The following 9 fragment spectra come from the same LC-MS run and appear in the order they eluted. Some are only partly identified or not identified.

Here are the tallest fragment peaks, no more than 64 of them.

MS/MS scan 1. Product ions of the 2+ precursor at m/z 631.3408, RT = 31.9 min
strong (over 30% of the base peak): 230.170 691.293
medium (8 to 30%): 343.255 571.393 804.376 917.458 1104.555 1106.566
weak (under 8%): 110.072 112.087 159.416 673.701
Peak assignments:
m/z 691.293: b4
m/z 230.170: tag ion
m/z 804.376: b5
m/z 571.393: y5
m/z 917.458: b6
m/z 112.087: imm. R-NH3
Proposed sequence: [TMT6plex]-GC[Carbamidomethyl]EDILLGR, 0.80

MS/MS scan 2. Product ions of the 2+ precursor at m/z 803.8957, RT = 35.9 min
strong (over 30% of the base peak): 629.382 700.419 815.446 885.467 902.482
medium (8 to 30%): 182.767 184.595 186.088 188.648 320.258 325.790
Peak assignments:
m/z 815.446: b6
m/z 902.482: b7
m/z 700.419: b5
m/z 629.382: b4
m/z 885.467: b7-NH3
m/z 186.088: GQ internal
Proposed sequence: [TMT6plex]-IASQADSIGQEAMG, 0.85

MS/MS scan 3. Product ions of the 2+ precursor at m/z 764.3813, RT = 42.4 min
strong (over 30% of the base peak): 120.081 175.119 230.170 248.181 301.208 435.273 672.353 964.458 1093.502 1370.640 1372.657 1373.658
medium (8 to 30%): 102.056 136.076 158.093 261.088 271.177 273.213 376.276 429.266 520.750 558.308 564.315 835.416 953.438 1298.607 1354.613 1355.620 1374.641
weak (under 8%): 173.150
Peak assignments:
m/z 230.170: tag ion
m/z 175.119: y1
m/z 672.353: b4
m/z 120.081: imm. F
m/z 301.208: b1
m/z 964.458: b6
m/z 1093.502: b7
m/z 435.273: y3
m/z 835.416: b5
m/z 136.076: imm. Y
m/z 429.266: b2
m/z 273.213: a1
m/z 564.315: y4
m/z 558.308: b3
m/z 158.093: y1-NH3
m/z 953.438: y7-NH3
m/z 271.177: y2-NH3
m/z 102.056: imm. E
Proposed sequence: [TMT6plex]-AQENYEEFLR, 0.99

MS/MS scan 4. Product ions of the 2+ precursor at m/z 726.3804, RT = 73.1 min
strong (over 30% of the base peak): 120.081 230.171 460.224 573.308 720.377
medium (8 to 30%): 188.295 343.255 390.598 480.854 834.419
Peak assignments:
m/z 573.308: b3
m/z 460.224: b2
m/z 720.377: b4
m/z 230.171: tag ion
m/z 120.081: imm. F
m/z 834.419: b5
Proposed sequence: [TMT6plex]-DDLFNTNATIV, 0.85

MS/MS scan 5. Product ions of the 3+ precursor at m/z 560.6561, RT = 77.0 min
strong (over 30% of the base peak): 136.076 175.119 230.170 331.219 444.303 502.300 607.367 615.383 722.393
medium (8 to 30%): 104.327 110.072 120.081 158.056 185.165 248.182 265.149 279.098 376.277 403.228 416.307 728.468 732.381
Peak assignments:
m/z 722.393: b4
m/z 175.119: y1
m/z 444.303: b2
m/z 331.219: b1
m/z 502.300: y4
m/z 136.076: imm. Y
m/z 607.367: b3
m/z 230.170: tag ion
m/z 615.383: y5
m/z 403.228: y3
m/z 728.468: y6
m/z 416.307: a2
m/z 279.098: YD internal
Proposed sequence: [TMT6plex]-TLYDTQLLVLDR as its M+1 isotope, 0.99

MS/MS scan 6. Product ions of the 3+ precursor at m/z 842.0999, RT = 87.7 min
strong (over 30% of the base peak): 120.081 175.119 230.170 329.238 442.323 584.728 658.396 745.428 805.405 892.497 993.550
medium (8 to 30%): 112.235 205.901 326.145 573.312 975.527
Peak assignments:
m/z 658.396: b4
m/z 230.170: tag ion
m/z 892.497: b6
m/z 805.405: y7
m/z 442.323: b2
m/z 175.119: y1
m/z 745.428: b5
m/z 120.081: imm. F
m/z 329.238: b1
m/z 993.550: b7
m/z 975.527: b7-H2O
Proposed sequence: [TMT6plex]-VLTN[Deamidated]SFTIGQEADIETLTGER, 0.85

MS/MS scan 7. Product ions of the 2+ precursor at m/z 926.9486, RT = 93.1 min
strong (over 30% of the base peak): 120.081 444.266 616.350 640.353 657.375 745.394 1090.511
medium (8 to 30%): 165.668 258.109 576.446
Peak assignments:
m/z 1090.511: b8
m/z 616.350: b4
m/z 745.394: b5
m/z 120.081: imm. F
m/z 444.266: b2
m/z 258.109: QE internal
Proposed sequence: [TMT6plex]-VDATEESELAQEFGV, 0.90

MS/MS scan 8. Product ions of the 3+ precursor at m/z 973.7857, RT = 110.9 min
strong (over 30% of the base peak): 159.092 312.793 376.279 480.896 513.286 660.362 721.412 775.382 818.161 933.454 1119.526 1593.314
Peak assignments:
m/z 159.092: imm. W
m/z 775.382: b5
m/z 513.286: b3
m/z 1119.526: b8
m/z 933.454: b7
m/z 721.412: y4
m/z 376.279: y1
m/z 660.362: b4
Proposed sequence: [TMT6plex]-PADFN[Deamidated]GTWEMLSNDNFEDVMK[TMT6plex], 0.90

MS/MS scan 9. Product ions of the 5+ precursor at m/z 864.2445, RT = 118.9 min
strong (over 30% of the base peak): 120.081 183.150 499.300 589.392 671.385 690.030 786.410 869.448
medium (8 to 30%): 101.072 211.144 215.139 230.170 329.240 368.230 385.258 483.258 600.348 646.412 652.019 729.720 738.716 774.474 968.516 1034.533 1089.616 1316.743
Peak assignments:
m/z 120.081: imm. F
m/z 671.385: y6
m/z 183.150: PI-CO internal
m/z 786.410: y7
m/z 499.300: y4
m/z 589.392: b3
m/z 774.474: b5
m/z 738.716: b17+++
m/z 385.258: y3
m/z 1089.616: b8
m/z 211.144: PI internal
m/z 101.072: imm. Q
m/z 600.348: y5
m/z 329.240: b1
m/z 1316.743: b10
m/z 368.230: y3-NH3
m/z 230.170: tag ion
m/z 646.412: b4
m/z 215.139: IT internal
Proposed sequence: [TMT6plex]-VFLGQSIDNLHSHFQNFFQVITP[Oxidation]LGSQVMDATNPIR as its M+1 isotope, 0.35 / [TMT6plex]-VFLGQSIDNLHSHFQNFFQVITPLGSQVM[Oxidation]DATNPIR as its M+1 isotope, 0.25 / [TMT6plex]-VFLGQSIDNLHSH[Oxidation]FQNFFQVITPLGSQVMDATNPIR as its M+1 isotope, 0.10 / [TMT6plex]-VFLGQSIDNLH[Oxidation]SHFQNFFQVITPLGSQVMDATNPIR as its M+1 isotope, 0.10
Same sequence; the site is what is uncertain.

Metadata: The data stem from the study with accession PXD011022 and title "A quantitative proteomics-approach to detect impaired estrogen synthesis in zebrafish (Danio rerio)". Biological source: Danio rerio. Digested with trypsin. Measured on Q Exactive.